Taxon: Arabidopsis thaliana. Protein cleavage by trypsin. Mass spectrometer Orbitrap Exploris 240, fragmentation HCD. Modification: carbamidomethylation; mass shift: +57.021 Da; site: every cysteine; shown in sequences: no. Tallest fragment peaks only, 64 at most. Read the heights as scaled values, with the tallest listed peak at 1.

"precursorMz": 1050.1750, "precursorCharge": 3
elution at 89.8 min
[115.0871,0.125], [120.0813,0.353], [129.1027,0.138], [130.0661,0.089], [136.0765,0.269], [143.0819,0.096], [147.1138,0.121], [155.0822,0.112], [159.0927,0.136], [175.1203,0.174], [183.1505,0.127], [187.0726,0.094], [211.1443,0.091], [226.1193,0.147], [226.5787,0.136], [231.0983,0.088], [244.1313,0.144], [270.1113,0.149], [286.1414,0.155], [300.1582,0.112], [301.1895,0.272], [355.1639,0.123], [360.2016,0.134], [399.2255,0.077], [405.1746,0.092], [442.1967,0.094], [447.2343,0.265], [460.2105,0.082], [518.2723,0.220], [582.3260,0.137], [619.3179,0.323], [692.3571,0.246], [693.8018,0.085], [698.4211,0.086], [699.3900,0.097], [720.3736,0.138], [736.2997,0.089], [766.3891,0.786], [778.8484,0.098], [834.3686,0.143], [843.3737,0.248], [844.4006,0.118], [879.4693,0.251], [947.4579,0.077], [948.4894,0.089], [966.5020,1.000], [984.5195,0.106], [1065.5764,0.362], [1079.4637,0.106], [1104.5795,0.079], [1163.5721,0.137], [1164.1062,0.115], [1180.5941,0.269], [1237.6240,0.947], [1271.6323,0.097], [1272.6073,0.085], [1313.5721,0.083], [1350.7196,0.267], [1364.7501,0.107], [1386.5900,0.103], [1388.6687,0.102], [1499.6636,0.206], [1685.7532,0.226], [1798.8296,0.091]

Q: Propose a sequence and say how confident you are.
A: AATESFTDYREDIGEILGDVSIFTASGQR
Probability: 99%

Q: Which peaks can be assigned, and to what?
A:
y(1) 175.1203
y(3) 360.2016
y(4) 447.2343
y(5) 518.2723
y(6) 619.3179
y(7) 766.3891
y(8) 879.4693
y(9) 966.5020
y(10) 1065.5764
y(11) 1180.5941
y(12) 1237.6240
y(13) 1350.7196
y(21)^2 1163.5721
y(23)^2 1271.6323
y(25)^2 1388.6687
b(2) 143.0819
b(3) 244.1313
b(5) 460.2105
b(12) 1386.5900
b(12)^2 693.8018
b(13) 1499.6636
b(14)^2 778.8484
b(15) 1685.7532
b(15)^2 843.3737
b(16) 1798.8296
y(9)-18 948.4894
b(3)-18 226.1193
b(4)-18 355.1639
b(5)-18 442.1967
b(15)-18^2 834.3686
b(17)-18^2 947.4579
a(2) 115.0871
GE internal 187.0726
TE internal 231.0983
DIG internal 286.1414
IGE internal 300.1582
ILGD internal 399.2255
imm. F 120.0813
imm. Y 136.0765

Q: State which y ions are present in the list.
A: y1, y3, y4, y5, y6, y7, y8, y9, y10, y11, y12, y13, y21, y23 and y25.